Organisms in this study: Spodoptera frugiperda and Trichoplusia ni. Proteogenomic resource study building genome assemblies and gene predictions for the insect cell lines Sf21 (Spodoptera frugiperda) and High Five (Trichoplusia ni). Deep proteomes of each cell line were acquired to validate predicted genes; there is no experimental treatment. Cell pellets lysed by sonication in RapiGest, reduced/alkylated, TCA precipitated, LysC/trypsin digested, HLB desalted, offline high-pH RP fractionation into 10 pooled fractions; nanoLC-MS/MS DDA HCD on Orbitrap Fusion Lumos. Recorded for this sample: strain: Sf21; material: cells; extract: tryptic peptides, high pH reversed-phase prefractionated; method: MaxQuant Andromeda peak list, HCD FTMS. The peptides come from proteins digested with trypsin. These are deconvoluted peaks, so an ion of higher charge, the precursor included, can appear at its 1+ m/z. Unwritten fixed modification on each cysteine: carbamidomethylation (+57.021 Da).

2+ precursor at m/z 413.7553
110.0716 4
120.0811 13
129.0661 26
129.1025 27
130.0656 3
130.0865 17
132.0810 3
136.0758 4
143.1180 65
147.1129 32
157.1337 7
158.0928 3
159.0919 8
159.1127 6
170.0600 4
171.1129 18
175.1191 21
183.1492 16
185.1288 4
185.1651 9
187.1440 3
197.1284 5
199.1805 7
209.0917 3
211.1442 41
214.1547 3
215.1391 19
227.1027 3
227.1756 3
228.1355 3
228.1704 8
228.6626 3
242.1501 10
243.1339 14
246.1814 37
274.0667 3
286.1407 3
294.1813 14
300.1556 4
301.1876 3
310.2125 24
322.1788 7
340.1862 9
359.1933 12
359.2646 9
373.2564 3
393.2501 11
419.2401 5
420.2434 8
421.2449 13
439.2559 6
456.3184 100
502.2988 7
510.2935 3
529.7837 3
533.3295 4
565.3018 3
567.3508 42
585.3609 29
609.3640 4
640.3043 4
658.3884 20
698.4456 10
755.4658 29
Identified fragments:
  147.1129 y1
  246.1814 y2
  359.2646 y3
  456.3184 y4
  228.6626 y4(2+)
  585.3609 y5
  698.4456 y6
  755.4658 y7
  129.0661 b2
  242.1501 b3
  129.1025 y1-H2O
  130.0865 y1-NH3
  228.1704 y2-H2O
  567.3508 y5-H2O
  214.1547 a3
  143.1180 internal-GI-CO
  171.1129 internal-GI
  183.1492 internal-PL-CO
  209.0917 internal-EP-H2O
  211.1442 internal-PL
  215.1391 internal-IE-CO
  227.1027 internal-EP
  243.1339 internal-IE
  300.1556 internal-GIE
  310.2125 internal-PLV
  322.1788 internal-IEP-H2O
  340.1862 internal-IEP
  439.2559 internal-EPLV
ID: AGIEPLVK 0.50; else AGLEPLVK 0.50
I/L variants: identical fragment masses.
Precursor neutral mass: 825.496 Da